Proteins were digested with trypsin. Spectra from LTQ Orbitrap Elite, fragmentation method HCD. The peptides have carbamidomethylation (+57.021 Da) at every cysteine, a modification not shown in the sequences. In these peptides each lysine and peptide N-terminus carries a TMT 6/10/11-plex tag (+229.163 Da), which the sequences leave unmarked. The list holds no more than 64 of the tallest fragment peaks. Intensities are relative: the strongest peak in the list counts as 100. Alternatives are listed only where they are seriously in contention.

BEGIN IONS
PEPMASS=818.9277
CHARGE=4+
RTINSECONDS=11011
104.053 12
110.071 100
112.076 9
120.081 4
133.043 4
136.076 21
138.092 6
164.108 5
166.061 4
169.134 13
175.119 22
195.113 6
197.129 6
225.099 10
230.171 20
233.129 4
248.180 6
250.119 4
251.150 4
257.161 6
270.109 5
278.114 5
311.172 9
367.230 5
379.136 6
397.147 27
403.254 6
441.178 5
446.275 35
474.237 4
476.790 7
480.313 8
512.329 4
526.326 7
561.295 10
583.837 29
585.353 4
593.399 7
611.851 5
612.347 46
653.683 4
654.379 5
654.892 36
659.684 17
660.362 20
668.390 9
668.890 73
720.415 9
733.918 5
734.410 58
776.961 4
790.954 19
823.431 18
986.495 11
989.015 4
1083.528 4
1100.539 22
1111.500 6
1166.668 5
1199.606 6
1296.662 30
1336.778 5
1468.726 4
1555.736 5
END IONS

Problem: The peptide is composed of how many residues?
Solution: Residue count: 25.

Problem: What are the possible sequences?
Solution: SMKFVDGLMIHSGDPVNYYVDTAVR
How sure: 0.99

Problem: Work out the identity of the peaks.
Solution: 175.119 is y1, 446.275 is y4, 561.295 is y5, 823.431 is y7, 986.495 is y8, 1100.539 is y9, 1199.606 is y10, 1296.662 is y11, 1555.736 is y14, 403.254 is b3++, 476.790 is b4++, 526.326 is b5++, 1166.668 is b6, 583.837 is b6++, 612.347 is b7++, 1336.778 is b8, 668.890 is b8++, 734.410 is b9++, 790.954 is b10++, 989.015 is b14++, 659.684 is b14+++, 257.161 is y2-NH3, 169.134 is int. PV-CO, 197.129 is int. PV, 225.099 is int. HS, 250.119 is int. NY-CO, 251.150 is int. IH, 270.109 is int. GDP, 278.114 is int. NY, 311.172 is int. PVN, 397.147 is int. HSGD, 441.178 is int. NYY, 474.237 is int. PVNY, 104.053 is Imm-M, 110.071 is Imm-H, 120.081 is Imm-F, 136.076 is Imm-Y, 230.171 is cleaved tag

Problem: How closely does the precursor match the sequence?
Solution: The deviation from the calculated m/z of 818.9267 is +1.3 ppm.